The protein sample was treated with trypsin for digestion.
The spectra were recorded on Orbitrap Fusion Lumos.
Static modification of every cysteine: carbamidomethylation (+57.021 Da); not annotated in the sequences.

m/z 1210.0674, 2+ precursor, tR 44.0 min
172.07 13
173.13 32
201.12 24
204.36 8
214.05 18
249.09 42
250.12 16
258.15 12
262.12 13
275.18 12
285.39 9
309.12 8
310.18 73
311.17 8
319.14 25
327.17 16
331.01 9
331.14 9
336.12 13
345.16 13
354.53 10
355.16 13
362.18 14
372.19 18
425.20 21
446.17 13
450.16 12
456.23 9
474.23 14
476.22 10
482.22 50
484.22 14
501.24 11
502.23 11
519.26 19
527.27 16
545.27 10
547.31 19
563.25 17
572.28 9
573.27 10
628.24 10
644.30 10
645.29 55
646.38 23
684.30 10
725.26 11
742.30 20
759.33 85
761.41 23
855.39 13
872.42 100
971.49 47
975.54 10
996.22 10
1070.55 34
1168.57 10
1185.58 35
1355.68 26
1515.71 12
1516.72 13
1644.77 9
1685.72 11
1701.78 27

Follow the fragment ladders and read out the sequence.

Charge 2+ and m/z 1210.0674 put the neutral mass of the precursor at 2418.120 Da.

y ladder, read from the C-terminal end, beginning with water plus a proton (19.018):
y2 310.18: +291.16 = a gap (could be K + Y, in either order)
y3 425.20: +115.02 = D
y4 482.22: +57.02 = G
y5 645.29: +163.07 = Y
y6 759.33: +114.04 = N
y7 872.42: +113.09 = L/I
y8 971.49: +99.07 = V
y9 1070.55: +99.06 = V
y10 1185.58: +115.03 = D
y12 1355.68: +170.10 = a gap (could be A + V, or G + L/I, in either order)
y13 1515.71: +160.03 = C(+57.02)
y14 1644.77: +129.06 = E
y15 1701.78: +57.01 = G
From: last y ion; to: whole peptide (MH+); difference: 717.35 = a gap that this step does not resolve

Here is the b series, read from the N-terminus and starting from a proton (1.007):
b2 201.12: +200.11 = a gap (could be L/I + S, or T + V, in either order)
b3 258.15: +57.03 = G
b4 372.19: +114.04 = N
b5 519.26: +147.07 = F

Given the precursor mass, the b ion at 519.26 and the y ion at 1701.78 break bonds that are 199.09 apart: a gap (could be A + Q, in either order)

Reading, N- to C-terminus: [gap 200.11]GNF[gap 199.09]GEC[gap 170.10]DVVLNYGD[gap 291.16] (unresolved stretches are given as masses). Mass does not tell L from I, so L stands for either.

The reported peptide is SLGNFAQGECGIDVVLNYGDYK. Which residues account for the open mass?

The gap of 200.11 is SL, calculated 200.116.
The gap of 199.09 is AQ, calculated 199.096.
The gap of 170.10 is GI, calculated 170.106.
The gap of 291.16 is YK, calculated 291.158.
The peptide's calculated mass is 2418.116 Da.

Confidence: 0.99
Assigned peaks:
- y7, 872.42
- y6, 759.33
- y2, 310.18
- y5, 645.29
- y4, 482.22
- y8, 971.49
- y10, 1185.58
- y9, 1070.55
- a2, 173.13
- y15, 1701.78
- y12, 1355.68
- GNF internal, 319.14
- b2, 201.12
- y3, 425.20
- y6-NH3, 742.30
- b5, 519.26
- b4, 372.19
- b4-NH3, 355.16
- GN internal, 172.07
- YGD internal, 336.12
- NF internal, 262.12
- y7-NH3, 855.39
- y13 isotope, 1516.72
- CGID internal, 446.17
- y13, 1515.71
- NYGD internal, 450.16
- b3, 258.15
- b5-H2O, 501.24
- b5-NH3, 502.23
- b6-NH3, 573.27
- y14, 1644.77
- b6-H2O, 572.28
- CGI internal, 331.14
Looks chimeric with: TM(+15.99)INPEYGFGGM(+15.99)LTIDVGTLEK [z=2] - b2 249.09, b4 476.22, y5 547.31, y6 646.38, y7 761.41, y9 975.54